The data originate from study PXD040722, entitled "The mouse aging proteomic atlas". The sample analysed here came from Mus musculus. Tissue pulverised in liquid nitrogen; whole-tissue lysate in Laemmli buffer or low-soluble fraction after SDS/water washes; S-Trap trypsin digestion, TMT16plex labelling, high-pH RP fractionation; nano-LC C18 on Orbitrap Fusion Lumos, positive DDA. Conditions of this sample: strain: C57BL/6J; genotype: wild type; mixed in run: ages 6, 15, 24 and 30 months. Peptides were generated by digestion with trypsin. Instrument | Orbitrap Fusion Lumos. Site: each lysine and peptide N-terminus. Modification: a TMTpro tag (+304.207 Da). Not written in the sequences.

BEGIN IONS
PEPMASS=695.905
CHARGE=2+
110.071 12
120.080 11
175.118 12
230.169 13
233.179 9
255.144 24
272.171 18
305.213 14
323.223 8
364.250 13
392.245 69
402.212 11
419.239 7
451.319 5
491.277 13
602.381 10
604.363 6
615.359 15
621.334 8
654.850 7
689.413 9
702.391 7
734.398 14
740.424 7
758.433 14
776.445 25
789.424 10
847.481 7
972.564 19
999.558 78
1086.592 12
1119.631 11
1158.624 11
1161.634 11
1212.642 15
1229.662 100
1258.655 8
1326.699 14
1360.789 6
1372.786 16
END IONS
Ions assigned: y1 +R (175.118) | y2 +P (272.171) | y3 +F (419.239) | y5 +PV (615.359) | y6 +S (702.391) | y7 +S (789.424) | y9 +PL (999.558) | b1 +S (392.245) | b3 +PL (602.381) | b4 +S (689.413) | b5 +S (776.445) | b7 +PV (972.564) | b8 +F (1119.631) | y2-NH3 (255.144) | y3-NH3 (402.212) | y9-H2O^2 (491.277) | b5-H2O (758.433) | a1 (364.250) | imm(F) (120.080) | intact tag (305.213)
Interpretation: SPLSSPVFPR (confident, 99%)
Mods: only the fixed ones; Chemical formula: C58[13C]7H104N14[15N]2O17; Monoisotopic mass: 1389.7941 Da; Intensity explained: 57%; Protein match: Desmin (Des, P31001); Measured neutral mass: 1389.795 Da